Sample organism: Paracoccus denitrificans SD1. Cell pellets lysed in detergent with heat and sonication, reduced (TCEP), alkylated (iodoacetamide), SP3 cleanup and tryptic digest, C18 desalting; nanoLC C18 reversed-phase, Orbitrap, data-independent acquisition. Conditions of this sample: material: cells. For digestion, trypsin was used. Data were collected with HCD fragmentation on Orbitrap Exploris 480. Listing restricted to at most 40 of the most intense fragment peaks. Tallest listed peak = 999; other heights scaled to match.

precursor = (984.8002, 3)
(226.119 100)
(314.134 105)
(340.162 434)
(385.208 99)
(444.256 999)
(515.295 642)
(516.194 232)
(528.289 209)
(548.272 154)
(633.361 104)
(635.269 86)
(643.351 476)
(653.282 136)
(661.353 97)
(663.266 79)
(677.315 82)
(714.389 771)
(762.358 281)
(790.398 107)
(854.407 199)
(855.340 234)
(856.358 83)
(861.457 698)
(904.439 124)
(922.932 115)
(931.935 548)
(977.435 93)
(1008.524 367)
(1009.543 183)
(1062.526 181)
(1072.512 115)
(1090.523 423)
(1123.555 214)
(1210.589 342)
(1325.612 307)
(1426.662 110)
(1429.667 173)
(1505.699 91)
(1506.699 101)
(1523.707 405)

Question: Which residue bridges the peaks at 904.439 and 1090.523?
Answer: The step is 186.084; tryptophan (W) has residue mass 186.079 and matches it.

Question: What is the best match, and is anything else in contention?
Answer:
- LGVDYIEGGWPGANPTDSDFFAQAPATR (prob. 0.99)

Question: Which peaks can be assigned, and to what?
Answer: 444.26 y(4), 515.30 y(5), 643.35 y(6), 714.39 y(7), 861.46 y(8), 1008.52 y(9), 1123.56 y(10), 1210.59 y(11), 1325.61 y(12), 1426.66 y(13), 1523.71 y(14), 762.36 y(14)++, 931.94 y(18)++, 385.21 b(4), 548.27 b(5), 661.35 b(6), 790.40 b(7), 904.44 b(9), 1090.52 b(10), 1429.67 b(14), 1505.70 y(14)-H2O, 1506.70 y(14)-NH3, 922.93 y(18)-H2O++, 1072.51 b(10)-H2O, 633.36 a(6), 1062.53 a(10), 226.12 int PGA, 314.13 int PTD, 340.16 int PGAN, 516.19 int PTDSD, 663.27 int PTDSDF